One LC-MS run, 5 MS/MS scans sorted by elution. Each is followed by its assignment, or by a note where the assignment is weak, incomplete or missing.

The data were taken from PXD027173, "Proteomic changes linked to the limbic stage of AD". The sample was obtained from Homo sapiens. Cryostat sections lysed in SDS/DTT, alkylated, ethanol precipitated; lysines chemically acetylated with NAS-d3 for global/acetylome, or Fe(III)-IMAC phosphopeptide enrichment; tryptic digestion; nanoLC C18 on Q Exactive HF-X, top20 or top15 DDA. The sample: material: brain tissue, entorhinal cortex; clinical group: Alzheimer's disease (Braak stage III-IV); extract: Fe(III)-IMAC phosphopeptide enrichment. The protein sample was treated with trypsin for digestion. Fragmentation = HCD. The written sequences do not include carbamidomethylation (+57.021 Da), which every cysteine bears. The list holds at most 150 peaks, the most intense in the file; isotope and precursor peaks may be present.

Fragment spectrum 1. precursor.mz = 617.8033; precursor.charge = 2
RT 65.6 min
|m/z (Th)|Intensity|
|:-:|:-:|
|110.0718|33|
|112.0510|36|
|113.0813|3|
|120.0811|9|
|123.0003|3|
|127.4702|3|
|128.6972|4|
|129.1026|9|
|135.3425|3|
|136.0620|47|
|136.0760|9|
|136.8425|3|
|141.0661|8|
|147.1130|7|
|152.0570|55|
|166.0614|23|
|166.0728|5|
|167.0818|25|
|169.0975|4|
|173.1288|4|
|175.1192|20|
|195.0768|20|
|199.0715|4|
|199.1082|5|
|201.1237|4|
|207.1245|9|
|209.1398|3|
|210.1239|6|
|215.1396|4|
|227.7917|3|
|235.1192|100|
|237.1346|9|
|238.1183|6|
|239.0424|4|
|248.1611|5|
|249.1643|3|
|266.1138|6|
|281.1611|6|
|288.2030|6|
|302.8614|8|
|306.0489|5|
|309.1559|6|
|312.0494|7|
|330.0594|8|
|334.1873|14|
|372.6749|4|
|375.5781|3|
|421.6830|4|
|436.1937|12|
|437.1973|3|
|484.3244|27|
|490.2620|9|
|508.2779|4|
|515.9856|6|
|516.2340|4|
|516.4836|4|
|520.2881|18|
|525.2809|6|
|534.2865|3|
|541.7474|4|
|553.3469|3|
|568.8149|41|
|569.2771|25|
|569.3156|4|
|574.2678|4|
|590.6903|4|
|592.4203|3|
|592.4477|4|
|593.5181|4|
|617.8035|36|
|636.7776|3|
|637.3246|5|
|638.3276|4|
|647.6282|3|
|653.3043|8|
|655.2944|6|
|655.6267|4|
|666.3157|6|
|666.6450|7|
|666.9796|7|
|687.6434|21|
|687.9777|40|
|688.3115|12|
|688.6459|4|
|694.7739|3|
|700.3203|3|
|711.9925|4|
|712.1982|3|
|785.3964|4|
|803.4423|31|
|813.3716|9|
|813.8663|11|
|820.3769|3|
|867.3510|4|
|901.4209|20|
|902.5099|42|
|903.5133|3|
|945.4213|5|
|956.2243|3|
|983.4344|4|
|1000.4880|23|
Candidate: PHVSYS(+79.97)PVIR
Match confidence: about even
Also possible: PHVS(+79.97)YSPVIR, about even
Peak annotations, taking the likeliest candidate: 110.07 -> imm(H) | 136.08 -> imm(Y) | 175.12 -> y1 | 207.12 -> a2 | 209.14 -> internal HV-CO | 235.12 -> b2 | 237.13 -> internal HV | 288.20 -> y2 | 334.19 -> b3 | 484.32 -> y4 | 520.29 -> y9-H3PO4^2 | 553.35 -> y5-H3PO4 | 568.81 -> precursor-H3PO4^2 | 569.28 -> y9^2 | 569.32 -> precursor-H3PO4^2+i | 617.80 -> precursor^2 | 653.30 -> b6-H3PO4 | 803.44 -> y7-H3PO4 | 901.42 -> y7 | 902.51 -> y8-H3PO4 | 903.51 -> y8-H3PO4+i | 1000.49 -> y8

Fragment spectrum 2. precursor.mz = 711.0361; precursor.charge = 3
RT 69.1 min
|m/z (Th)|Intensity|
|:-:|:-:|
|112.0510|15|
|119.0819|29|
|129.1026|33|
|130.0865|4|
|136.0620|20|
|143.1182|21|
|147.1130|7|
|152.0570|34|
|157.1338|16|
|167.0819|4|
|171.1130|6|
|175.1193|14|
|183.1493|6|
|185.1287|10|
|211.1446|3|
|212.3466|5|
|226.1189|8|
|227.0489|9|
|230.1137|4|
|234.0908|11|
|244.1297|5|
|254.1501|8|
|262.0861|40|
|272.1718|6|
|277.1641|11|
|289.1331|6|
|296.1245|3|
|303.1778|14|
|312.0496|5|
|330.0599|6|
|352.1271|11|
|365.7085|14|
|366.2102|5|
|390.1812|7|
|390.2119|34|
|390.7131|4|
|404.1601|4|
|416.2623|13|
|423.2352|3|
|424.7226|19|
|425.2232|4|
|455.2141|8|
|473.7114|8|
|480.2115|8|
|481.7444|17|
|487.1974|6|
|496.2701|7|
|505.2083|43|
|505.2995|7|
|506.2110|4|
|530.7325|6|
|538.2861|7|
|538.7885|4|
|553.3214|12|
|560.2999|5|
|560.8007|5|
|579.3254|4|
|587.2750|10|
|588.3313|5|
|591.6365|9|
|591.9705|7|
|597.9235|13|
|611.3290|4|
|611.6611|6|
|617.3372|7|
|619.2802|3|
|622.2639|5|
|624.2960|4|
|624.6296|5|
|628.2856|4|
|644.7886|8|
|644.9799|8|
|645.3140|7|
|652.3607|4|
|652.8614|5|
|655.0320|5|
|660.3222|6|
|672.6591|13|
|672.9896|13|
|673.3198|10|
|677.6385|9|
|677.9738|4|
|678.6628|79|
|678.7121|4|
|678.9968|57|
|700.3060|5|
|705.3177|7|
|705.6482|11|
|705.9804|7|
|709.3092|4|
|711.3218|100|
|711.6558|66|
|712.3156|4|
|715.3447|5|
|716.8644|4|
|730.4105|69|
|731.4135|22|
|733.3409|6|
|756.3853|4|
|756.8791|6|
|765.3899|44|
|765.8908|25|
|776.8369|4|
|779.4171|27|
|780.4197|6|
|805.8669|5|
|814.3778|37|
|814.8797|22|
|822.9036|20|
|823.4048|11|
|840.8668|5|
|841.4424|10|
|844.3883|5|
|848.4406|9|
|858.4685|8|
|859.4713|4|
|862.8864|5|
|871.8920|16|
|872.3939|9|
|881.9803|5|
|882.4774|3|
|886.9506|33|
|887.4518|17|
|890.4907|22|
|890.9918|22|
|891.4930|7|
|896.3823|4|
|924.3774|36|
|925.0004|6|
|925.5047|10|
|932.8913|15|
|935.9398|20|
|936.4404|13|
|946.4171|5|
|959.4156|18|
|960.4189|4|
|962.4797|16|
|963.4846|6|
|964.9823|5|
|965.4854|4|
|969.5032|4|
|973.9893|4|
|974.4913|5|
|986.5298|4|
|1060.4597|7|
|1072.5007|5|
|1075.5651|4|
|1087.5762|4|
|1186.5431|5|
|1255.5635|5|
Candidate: ALS(+79.97)PQRPLTTQQPQSGTLK
Match confidence: highly likely
Peak annotations: 129.10 -> y1-H2O | 130.09 -> y1-NH3 | 147.11 -> y1 | 157.13 -> a2 | 185.13 -> b2 | 254.15 -> b3-H3PO4 | 352.13 -> b3 | 365.71 -> y7^2 | 366.21 -> y7^2+i | 505.30 -> y5 | 588.33 -> b11-H3PO4^2 | 652.36 -> b12-H3PO4^2 | 652.86 -> b12-H3PO4^2+i | 730.41 -> y7 | 731.41 -> y7+i | 733.34 -> b6 | 841.44 -> y8-NH3 | 858.47 -> y8 | 859.47 -> y8+i | 881.98 -> y16-NH3^2 | 882.48 -> y16-NH3^2+i | 890.49 -> y16^2 | 890.99 -> y16^2+i | 891.49 -> y16^2+2i | 925.00 -> y17-H3PO4^2 | 925.50 -> y17-H3PO4^2+i | 964.98 -> y17-H2O^2 | 965.49 -> y17-H2O^2+i | 969.50 -> y9-NH3 | 973.99 -> y17^2 | 974.49 -> y17^2+i | 986.53 -> y9 | 1087.58 -> y10

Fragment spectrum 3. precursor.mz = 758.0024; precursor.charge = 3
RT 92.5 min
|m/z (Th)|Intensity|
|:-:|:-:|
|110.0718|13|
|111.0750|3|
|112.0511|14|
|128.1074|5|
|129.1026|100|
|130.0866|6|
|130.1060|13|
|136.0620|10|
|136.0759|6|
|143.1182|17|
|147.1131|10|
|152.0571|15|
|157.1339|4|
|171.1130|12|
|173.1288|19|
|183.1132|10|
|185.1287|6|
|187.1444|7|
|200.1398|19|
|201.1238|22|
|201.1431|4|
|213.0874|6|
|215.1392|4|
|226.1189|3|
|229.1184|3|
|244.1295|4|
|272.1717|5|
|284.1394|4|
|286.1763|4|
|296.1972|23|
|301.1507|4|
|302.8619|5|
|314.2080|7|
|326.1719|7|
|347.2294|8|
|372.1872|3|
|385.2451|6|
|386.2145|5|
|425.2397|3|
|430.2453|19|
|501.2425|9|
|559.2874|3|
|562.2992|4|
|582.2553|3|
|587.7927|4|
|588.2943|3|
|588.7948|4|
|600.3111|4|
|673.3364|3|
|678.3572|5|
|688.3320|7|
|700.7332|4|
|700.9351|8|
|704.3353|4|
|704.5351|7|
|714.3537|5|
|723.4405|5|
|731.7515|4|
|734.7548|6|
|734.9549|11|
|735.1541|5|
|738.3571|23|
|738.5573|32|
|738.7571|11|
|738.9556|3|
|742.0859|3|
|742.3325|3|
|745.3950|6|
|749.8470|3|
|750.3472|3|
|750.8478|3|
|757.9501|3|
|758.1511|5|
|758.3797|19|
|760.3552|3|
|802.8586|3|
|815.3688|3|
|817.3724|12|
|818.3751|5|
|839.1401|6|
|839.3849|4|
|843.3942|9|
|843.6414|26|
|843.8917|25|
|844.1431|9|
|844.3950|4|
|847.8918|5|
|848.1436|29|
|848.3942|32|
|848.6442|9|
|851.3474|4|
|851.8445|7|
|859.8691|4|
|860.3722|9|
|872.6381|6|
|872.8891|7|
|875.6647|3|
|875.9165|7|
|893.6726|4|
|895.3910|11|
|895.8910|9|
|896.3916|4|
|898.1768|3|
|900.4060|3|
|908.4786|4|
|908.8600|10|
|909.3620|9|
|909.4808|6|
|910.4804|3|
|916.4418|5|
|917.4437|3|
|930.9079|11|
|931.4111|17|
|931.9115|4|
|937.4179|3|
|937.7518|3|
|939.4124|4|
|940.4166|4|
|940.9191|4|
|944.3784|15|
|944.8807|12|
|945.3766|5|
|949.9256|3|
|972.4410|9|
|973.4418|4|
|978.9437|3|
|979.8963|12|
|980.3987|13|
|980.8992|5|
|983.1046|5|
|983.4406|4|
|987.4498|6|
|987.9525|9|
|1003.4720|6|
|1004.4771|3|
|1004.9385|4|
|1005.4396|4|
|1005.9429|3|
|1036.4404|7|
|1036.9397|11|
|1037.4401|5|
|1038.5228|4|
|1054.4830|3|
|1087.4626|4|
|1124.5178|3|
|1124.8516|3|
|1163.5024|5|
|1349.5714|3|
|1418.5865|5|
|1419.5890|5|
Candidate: VTLAAN(+0.98)GKS(+79.97)ADCSVEEEPWK
Match confidence: highly likely
Peak annotations: 129.10 -> y1-H2O | 130.09 -> y1-NH3 | 130.11 -> y1-H2O+i | 147.11 -> y1 | 173.13 -> a2 | 183.11 -> b2-H2O | 201.12 -> b2 | 286.18 -> internal TLA | 296.20 -> b3-H2O | 301.15 -> internal N(+0.98)GK | 314.21 -> b3 | 372.19 -> internal AN(+0.98)GK | 385.25 -> b4 | 430.25 -> y3 | 559.29 -> y4 | 582.26 -> y9^2 | 688.33 -> y5 | 817.37 -> y6 | 818.38 -> y6+i | 851.35 -> y14^2 | 851.84 -> y14^2+i | 859.87 -> y15-H3PO4^2 | 860.37 -> y15-H3PO4^2+i | 872.89 -> b17-H3PO4^2 | 895.39 -> y16-H3PO4^2 | 895.89 -> y16-H3PO4^2+i | 896.39 -> y16-H3PO4^2+2i | 908.86 -> y15^2 | 909.36 -> y15^2+i | 916.44 -> y7 | 917.44 -> y7+i | 930.91 -> y17-H3PO4^2 | 931.41 -> y17-H3PO4^2+i | 931.91 -> y17-H3PO4^2+2i | 944.38 -> y16^2 | 944.88 -> y16^2+i | 945.38 -> y16^2+2i | 979.90 -> y17^2 | 980.40 -> y17^2+i | 980.90 -> y17^2+2i | 987.45 -> y18-H3PO4^2 | 987.95 -> y18-H3PO4^2+i | 1003.47 -> y8 | 1004.48 -> y8+i | 1036.44 -> y18^2 | 1036.94 -> y18^2+i | 1037.44 -> y18^2+2i | 1163.50 -> y9 | 1349.57 -> y11 | 1418.59 -> y12-H3PO4 | 1419.59 -> y12-H3PO4+i

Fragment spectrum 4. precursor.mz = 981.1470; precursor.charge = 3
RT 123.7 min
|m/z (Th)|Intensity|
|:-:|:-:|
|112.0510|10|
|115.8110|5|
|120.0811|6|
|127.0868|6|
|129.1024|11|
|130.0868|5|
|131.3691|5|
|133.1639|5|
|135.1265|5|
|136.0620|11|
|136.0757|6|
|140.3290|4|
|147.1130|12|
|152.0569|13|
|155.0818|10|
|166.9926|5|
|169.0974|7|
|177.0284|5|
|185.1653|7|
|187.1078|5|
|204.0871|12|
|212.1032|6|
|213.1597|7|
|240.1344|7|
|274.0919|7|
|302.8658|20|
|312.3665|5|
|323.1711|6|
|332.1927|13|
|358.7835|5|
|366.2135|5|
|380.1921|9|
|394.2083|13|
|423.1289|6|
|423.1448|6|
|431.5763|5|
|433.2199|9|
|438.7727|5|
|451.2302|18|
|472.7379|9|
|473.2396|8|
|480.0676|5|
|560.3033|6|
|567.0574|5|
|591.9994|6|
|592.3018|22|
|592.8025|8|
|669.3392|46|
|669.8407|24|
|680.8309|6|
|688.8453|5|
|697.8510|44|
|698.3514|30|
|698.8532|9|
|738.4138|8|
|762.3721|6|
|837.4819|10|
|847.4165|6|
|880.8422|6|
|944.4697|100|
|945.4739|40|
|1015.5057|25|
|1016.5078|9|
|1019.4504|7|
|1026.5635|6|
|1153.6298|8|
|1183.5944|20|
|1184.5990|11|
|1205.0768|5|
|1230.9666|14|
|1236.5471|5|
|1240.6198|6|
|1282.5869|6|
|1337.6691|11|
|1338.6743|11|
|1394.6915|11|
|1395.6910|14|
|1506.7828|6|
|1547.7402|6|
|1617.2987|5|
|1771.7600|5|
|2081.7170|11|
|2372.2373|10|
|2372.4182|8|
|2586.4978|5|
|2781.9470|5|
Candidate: VLATLNGSVLDS(+79.97)PAEGPGPAAPASEVEGQK
Match confidence: about even
Also possible: VLATLNGS(+79.97)VLDSPAEGPGPAAPASEVEGQK, less likely; VLAT(+79.97)LNGSVLDSPAEGPGPAAPASEVEGQK, less likely
Peak annotations, taking the likeliest candidate: 127.09 -> internal GP-CO | 129.10 -> y1-H2O | 130.09 -> y1-NH3 | 147.11 -> y1 | 155.08 -> internal GP | 169.10 -> internal PA | 185.17 -> a2 | 187.11 -> internal SV | 212.10 -> internal GPG | 213.16 -> b2 | 240.13 -> internal PAA | 323.17 -> internal PGPA | 332.19 -> y3 | 394.21 -> internal PGPAA | 472.74 -> y9^2 | 473.24 -> y9^2+i | 560.30 -> y5 | 592.30 -> y12^2 | 592.80 -> y12^2+i | 669.34 -> y14^2 | 669.84 -> y14^2+i | 688.85 -> y15-H2O^2 | 697.85 -> y15^2 | 698.35 -> y15^2+i | 698.85 -> y15^2+2i | 738.41 -> b8-H2O | 762.37 -> y16^2 | 837.48 -> b9-H2O | 847.42 -> y8 | 944.47 -> y9 | 945.47 -> y9+i | 1015.51 -> y10 | 1016.51 -> y10+i | 1183.59 -> y12 | 1184.60 -> y12+i | 1240.62 -> y13 | 1337.67 -> y14 | 1338.67 -> y14+i | 1394.69 -> y15 | 1395.69 -> y15+i | 1506.78 -> b16-H3PO4 | 1547.74 -> b15

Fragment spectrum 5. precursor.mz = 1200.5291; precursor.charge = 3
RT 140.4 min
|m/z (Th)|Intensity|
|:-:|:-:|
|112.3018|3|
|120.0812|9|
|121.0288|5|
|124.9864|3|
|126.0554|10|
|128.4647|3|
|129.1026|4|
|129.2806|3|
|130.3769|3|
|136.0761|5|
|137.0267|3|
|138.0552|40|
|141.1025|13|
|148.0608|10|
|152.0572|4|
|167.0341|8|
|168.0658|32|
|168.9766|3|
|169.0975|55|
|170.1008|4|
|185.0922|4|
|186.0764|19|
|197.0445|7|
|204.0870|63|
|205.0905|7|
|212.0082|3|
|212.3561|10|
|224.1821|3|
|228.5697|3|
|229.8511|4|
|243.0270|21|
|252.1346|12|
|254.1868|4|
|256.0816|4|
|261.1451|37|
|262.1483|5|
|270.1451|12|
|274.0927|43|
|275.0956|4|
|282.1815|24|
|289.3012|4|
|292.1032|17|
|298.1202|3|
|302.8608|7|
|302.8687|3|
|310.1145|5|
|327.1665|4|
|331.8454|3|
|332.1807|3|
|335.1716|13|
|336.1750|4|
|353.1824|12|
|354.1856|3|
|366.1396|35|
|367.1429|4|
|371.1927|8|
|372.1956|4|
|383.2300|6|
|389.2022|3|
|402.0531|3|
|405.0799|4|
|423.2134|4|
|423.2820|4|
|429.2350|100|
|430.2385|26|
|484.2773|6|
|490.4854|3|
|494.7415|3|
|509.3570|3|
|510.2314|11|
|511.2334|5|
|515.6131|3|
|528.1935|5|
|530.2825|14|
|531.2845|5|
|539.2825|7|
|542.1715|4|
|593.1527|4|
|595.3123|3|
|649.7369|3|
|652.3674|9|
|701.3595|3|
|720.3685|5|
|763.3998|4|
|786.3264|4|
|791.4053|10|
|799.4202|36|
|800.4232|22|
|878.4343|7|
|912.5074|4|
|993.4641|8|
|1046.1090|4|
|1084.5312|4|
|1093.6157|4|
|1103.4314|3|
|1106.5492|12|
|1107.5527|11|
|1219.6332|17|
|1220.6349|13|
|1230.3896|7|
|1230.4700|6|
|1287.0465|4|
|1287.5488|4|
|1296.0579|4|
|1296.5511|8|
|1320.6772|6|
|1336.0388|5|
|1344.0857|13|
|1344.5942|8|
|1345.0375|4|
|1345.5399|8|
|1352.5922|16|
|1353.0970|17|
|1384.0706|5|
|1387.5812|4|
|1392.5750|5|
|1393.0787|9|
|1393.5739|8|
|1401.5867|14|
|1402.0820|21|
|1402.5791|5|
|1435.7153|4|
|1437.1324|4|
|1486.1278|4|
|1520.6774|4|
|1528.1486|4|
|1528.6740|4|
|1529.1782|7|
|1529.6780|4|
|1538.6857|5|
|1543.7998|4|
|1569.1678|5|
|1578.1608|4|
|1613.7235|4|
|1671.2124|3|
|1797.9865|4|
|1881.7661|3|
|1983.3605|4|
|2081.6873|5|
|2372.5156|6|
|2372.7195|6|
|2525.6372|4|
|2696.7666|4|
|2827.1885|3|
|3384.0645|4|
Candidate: GHDLSPLASDILTNTSGS(+79.97)M(+15.99)DEGDDYLPATTPALE
Match confidence: less likely
Also possible: GHDLSPLASDILTNTS(+79.97)GSM(+15.99)DEGDDYLPATTPALE, less likely; GHDLSPLASDILTNT(+79.97)SGSM(+15.99)DEGDDYLPATTPALE, less likely; GHDLSPLASDILTNTSGSM(+15.99)DEGDDY(+79.97)LPATTPALE, less likely
Peak annotations, taking the likeliest candidate: 136.08 -> imm(Y) | 148.06 -> y1 | 252.13 -> internal PAT-H2O | 261.15 -> y2 | 262.15 -> y2+i | 270.15 -> internal PAT | 282.18 -> internal PLA | 292.10 -> b3-H2O | 310.11 -> b3 | 332.18 -> y3 | 371.19 -> internal PATT | 372.20 -> internal PATT+i | 383.23 -> internal LPAT | 429.24 -> y4 | 430.24 -> y4+i | 510.23 -> b5 | 511.23 -> b5+i | 530.28 -> y5 | 531.28 -> y5+i | 539.28 -> internal PATTPA | 720.37 -> b7 | 791.41 -> b8 | 799.42 -> y8 | 800.42 -> y8+i | 878.43 -> b9 | 912.51 -> y9 | 993.46 -> b10 | 1106.55 -> b11 | 1107.55 -> b11+i | 1219.63 -> b12 | 1220.63 -> b12+i | 1320.68 -> b13 | 1392.58 -> b26-NH3^2 | 1393.08 -> b26-NH3^2+i | 1393.57 -> b26-NH3^2+2i